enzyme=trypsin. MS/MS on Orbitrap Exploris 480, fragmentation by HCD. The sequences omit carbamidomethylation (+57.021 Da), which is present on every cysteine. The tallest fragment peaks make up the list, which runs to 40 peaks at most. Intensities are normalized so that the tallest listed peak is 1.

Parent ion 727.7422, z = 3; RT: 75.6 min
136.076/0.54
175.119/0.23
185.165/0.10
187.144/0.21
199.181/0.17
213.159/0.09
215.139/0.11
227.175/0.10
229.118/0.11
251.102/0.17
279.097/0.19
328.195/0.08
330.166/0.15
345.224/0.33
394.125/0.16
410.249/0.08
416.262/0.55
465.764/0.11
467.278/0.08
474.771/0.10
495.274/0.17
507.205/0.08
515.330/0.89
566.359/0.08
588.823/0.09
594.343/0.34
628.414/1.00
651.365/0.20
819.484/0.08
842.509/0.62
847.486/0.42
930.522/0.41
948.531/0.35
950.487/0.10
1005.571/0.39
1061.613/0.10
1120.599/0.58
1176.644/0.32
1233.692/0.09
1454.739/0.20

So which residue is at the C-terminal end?
R, arginine.

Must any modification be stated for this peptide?
No modifications to list.

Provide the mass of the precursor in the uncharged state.
The neutral mass is 2180.205 Da, from (m/z − 1.00728) × 3.

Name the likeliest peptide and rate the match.
LLMHVGPVTIDYDVLVAGLR - confident, 99%

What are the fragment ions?
175.119: y(1), 345.224: y(3), 416.262: y(4), 515.330: y(5), 628.414: y(6), 842.509: y(8), 1005.571: y(9), 1120.599: y(10), 1233.692: y(11), 227.175: b(2), 495.274: b(4), 594.343: b(5), 651.365: b(6), 847.486: b(8), 948.531: b(9), 474.771: b(9)++, 1061.613: b(10), 1176.644: b(11), 588.823: b(11)++, 1454.739: b(13), 328.195: y(3)-NH3, 930.522: b(9)-H2O, 465.764: b(9)-H2O++, 199.181: a(2), 467.278: a(4), 185.165: int(VL-CO), 187.144: int(TI-CO), 213.159: int(VL), 215.139: int(TI), 229.118: int(ID), 251.102: int(DY-CO), 279.097: int(DY), 330.166: int(TID), 394.125: int(DYD), 507.205: int(IDYD), 136.076: imm(Y)

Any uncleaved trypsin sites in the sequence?
There are none.